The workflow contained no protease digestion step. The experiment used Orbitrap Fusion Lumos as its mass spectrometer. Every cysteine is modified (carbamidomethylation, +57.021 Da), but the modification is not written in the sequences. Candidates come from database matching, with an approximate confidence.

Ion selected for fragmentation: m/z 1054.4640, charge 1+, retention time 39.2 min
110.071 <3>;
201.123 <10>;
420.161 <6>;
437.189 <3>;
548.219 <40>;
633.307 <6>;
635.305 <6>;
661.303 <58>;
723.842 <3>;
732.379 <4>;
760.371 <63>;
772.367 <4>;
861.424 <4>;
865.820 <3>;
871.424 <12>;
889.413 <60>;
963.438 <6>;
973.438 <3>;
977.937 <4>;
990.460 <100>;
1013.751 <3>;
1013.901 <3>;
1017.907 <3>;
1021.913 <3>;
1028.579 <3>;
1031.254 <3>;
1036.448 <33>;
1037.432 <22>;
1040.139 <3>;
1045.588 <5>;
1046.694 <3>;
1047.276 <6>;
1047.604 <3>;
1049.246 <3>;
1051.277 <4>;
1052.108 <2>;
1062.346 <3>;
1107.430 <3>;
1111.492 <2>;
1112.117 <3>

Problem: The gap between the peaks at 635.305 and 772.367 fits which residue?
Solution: The gap amounts to 137.062; the matching residue is histidine (H) at residue mass 137.059.

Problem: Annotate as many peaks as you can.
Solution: 635.305 (y5+); 772.367 (y6+); 420.161 (b4+); 548.219 (b5+); 661.303 (b6+); 760.371 (b7+); 889.413 (b8+); 633.307 (a6+); 732.379 (a7+); 861.424 (a8+); 990.460 (precursor-CH4SO+); 1036.448 (precursor-H2O+); 1037.432 (precursor-NH3+); 437.189 (GNHQ internal); 110.071 (immonium H)

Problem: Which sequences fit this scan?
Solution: (pyro)-QGNHQIVEM(ox) (99%)

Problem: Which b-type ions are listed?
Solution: b4, b5, b6, b7 and b8.

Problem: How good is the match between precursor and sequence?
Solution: Taking 1054.4622 as the calculated m/z, the error equals +1.7 ppm.

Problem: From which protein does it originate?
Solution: Coatomer subunit alpha (COPA, P53621, Homo sapiens), residues 684 to 692.